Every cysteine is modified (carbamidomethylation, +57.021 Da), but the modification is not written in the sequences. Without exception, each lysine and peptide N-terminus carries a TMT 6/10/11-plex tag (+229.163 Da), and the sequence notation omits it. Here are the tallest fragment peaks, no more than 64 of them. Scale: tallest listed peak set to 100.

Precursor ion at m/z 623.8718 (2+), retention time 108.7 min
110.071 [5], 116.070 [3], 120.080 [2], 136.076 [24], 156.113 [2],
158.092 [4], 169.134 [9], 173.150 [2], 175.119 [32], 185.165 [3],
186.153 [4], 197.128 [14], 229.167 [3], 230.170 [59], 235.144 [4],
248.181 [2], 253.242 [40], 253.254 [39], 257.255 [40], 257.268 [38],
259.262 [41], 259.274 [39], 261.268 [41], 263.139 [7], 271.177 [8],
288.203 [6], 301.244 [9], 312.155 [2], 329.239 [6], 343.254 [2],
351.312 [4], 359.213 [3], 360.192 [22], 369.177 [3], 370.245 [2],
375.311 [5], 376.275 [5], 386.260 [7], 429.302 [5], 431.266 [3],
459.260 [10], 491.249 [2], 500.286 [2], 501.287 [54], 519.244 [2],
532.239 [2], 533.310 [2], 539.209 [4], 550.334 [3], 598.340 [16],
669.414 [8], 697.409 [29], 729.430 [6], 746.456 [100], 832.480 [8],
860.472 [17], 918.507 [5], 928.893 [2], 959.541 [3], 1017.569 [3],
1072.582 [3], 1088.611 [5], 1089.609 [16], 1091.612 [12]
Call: VGDPVYVIR
Certainty: 99%
Modified residues: only the fixed ones | Theoretical neutral mass: 1245.7284 Da | Backbone bonds with an ion: 8 of 8 | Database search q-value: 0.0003
Ion assignments:
y1: 175.119
y2: 288.203
y4: 550.334
y6: 746.456
y8: 918.507
b1: 329.239
b2: 386.260
b3: 501.287
b4: 598.340
b5: 697.409
b6: 860.472
b7: 959.541
y1-17: 158.092
y2-17: 271.177
y3-17: 370.245
y4-17: 533.310
y6-17: 729.430
a1: 301.244
a5: 669.414
a6: 832.480
internal-DPV: 312.155
internal-PVY: 360.192
internal-GDPV: 369.177
internal-PVYV: 459.260
immonium Y: 136.076
whole tag: 230.170

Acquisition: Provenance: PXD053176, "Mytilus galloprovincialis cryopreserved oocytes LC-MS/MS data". Sampled organism(s): Mytilus galloprovincialis. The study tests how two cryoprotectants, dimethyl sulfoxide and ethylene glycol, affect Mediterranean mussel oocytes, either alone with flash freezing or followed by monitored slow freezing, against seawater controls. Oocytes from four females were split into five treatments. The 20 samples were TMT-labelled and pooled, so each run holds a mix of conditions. The sample: material: oocytes; multiplexed conditions: seawater control, DMSO 1.5 M, ethylene glycol 1.5 M, each cryoprotectant with flash freezing or monitored slow freezing; fraction: 4. Enzyme: trypsin. Instrument for these spectra: LTQ Orbitrap Elite.